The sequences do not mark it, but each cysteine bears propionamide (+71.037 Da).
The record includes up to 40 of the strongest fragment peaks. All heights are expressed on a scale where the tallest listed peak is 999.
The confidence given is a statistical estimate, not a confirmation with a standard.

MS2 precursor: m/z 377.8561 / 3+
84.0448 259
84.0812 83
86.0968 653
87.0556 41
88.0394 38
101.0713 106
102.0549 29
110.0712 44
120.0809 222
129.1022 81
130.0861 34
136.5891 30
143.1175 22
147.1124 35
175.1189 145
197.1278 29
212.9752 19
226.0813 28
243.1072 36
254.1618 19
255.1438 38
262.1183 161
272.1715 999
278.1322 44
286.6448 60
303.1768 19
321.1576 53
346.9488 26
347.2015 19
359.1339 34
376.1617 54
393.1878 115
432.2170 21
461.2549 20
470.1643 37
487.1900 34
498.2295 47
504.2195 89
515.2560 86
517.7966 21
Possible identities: {"FNNQLQDPR": "high, 99%"}
Formula: C48H74N16O16; Precursor mass error: -0.4 ppm; Explained intensity: 79%; Backbone bonds with an ion: 6 of 8; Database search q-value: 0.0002; Order not fixed by the main ion series: F1-N2, Q6-D7
Matched peaks:
84.0448 → immonium Q-NH3
86.0968 → immonium L/I
87.0556 → immonium N
88.0394 → immonium D
101.0713 → immonium Q
120.0809 → immonium F
136.5891 → y2^2+
175.1189 → y1
243.1072 → internal NQ
254.1618 → y2-H2O
255.1438 → y2-NH3
262.1183 → b2
272.1715 → y2
359.1339 → b3-NH3
376.1617 → b3
487.1900 → b4-NH3
498.2295 → y4-NH3
504.2195 → b4
515.2560 → y4

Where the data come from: Organism: Bos taurus. Sample details: strain: German Holstein; material: kidney cortex and medulla; medium: total mixed ration, 15% crude protein. Digestion was done with trypsin. MS/MS acquired on Q Exactive HF.